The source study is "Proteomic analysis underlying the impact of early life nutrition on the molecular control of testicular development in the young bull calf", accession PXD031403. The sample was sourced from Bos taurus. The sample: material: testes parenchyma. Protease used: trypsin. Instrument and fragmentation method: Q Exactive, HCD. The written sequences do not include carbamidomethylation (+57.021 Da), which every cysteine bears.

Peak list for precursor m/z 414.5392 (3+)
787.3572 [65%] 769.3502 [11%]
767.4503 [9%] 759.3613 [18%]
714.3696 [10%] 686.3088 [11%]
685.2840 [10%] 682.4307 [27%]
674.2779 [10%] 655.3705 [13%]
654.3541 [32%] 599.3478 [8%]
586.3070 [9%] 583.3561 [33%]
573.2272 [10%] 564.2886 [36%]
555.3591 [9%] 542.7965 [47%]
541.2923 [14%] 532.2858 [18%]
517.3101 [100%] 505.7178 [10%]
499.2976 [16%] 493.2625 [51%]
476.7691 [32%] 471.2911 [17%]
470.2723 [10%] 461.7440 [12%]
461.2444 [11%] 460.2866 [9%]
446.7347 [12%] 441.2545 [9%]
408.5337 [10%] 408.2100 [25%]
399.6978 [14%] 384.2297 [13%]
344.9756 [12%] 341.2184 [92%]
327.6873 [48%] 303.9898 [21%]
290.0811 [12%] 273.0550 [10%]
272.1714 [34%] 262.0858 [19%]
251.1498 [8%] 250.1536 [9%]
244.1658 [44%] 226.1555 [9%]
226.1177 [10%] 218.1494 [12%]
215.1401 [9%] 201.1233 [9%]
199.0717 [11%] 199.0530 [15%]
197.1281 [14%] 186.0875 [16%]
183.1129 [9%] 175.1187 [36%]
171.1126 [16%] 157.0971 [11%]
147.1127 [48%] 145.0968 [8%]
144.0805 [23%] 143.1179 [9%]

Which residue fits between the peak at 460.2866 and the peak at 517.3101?
A gap of 57.0235 fits glycine (G), residue mass 57.0215.

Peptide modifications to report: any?
Nope.

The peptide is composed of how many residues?
Peptide length = 11 residues.

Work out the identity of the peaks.
175.1187 (y1), 460.2866 (y4), 517.3101 (y5), 327.6873 (y6²⁺), 767.4503 (y7), 384.2297 (y7²⁺), 441.2545 (y8²⁺), 476.7691 (y9²⁺), 541.2923 (y10²⁺), 290.0811 (b2), 499.2976 (y5-H2O), 250.1536 (y5-H2O²⁺), 532.2858 (y10-H2O²⁺), 262.0858 (a2), 408.5337 (p-H2O³⁺)

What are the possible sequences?
* CEANLHGATLR - 0.99

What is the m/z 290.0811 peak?
The m/z 290.0811 peak is b2, meaning the first 2 residues (CE), charge 1+.

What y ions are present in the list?
y1, y4, y5, y6, y7, y8, y9 and y10.